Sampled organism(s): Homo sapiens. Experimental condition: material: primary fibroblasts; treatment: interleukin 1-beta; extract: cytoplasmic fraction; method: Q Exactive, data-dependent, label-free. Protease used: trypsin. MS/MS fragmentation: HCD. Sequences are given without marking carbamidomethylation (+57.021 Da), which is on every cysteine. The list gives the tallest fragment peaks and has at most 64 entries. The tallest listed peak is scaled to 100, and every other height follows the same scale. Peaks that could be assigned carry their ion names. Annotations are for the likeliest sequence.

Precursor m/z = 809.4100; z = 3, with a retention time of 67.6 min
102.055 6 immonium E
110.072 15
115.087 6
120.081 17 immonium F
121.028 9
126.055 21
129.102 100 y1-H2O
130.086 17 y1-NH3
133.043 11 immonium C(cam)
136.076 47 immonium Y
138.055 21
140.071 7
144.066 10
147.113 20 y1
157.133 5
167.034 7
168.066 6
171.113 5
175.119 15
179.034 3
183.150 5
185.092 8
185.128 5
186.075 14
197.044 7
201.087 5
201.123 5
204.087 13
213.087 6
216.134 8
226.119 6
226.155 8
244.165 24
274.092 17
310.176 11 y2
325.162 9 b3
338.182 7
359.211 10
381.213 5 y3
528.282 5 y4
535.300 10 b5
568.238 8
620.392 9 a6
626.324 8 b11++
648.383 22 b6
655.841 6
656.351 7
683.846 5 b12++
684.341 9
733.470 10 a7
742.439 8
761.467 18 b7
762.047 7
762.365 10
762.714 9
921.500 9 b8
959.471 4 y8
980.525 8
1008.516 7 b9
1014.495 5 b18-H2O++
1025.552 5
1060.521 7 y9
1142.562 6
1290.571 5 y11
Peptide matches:
1) [Gln->pyro-Glu]-QGRPIILCSKDDTESSKFAYK 99%
Molecular formula: C106H168N28O35S
Theoretical neutral mass: 2425.1948 Da
Precursor mass error: +5.5 ppm
Bond coverage: 14 of 20
Protein: Glutamine--fructose-6-phosphate aminotransferase [isomerizing] 2 (GFPT2, O94808)
Organism: Homo sapiens
Order taken from the database: Q1-R3, P4-I5, E14-K17